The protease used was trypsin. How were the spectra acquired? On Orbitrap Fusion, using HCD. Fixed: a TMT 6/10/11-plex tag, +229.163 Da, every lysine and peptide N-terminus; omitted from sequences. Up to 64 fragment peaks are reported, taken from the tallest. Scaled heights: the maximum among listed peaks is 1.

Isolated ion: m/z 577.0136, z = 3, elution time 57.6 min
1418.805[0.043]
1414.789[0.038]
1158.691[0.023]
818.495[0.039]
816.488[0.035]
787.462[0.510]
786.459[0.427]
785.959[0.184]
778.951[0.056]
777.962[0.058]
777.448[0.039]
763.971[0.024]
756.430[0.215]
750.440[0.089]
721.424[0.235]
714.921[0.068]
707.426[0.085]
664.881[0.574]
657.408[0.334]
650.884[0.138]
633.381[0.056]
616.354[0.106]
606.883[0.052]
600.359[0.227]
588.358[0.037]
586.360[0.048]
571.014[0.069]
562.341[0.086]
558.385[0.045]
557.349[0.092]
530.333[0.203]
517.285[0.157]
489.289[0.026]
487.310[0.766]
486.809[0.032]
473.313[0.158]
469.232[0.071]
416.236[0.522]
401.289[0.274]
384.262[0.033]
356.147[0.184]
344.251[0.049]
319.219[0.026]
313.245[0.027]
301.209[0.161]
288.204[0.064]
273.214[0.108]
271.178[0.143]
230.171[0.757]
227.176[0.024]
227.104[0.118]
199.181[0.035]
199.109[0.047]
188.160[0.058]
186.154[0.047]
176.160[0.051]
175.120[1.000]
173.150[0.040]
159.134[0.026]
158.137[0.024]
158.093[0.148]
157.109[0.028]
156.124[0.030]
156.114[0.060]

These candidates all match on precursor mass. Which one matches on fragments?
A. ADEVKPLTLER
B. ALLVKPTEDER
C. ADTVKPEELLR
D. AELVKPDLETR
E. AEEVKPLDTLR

Candidate C, ADTVKPEELLR.

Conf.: very strong, 99%
Explained peaks: 175.12 y1 | 487.31 b5^2+ | 230.17 tag ion | 664.88 b8^2+ | 416.24 b2 | 657.41 y9^2+ | 401.29 y3 | 721.42 b9^2+ | 600.36 b7^2+ | 756.43 y6 | 530.33 y4 | 356.15 int. PEE | 301.21 b1 | 517.29 b3 | 158.09 y1-17 | 271.18 y2-17 | 227.10 int. PE | 273.21 a1 | 616.35 b4 | 557.35 y7^2+ | 469.23 int. PEEL | 571.01 precursor-18^3+ | 714.92 y10^2+ | 288.20 y2 | 777.96 b10^2+ | 606.88 y8^2+ | 199.11 int. PE-28 | 558.39 int. TVK | 588.36 a4 | 199.18 int. LL-28 | 384.26 y3-17 | 157.11 y1-18 | 489.29 a3 | 227.18 int. LL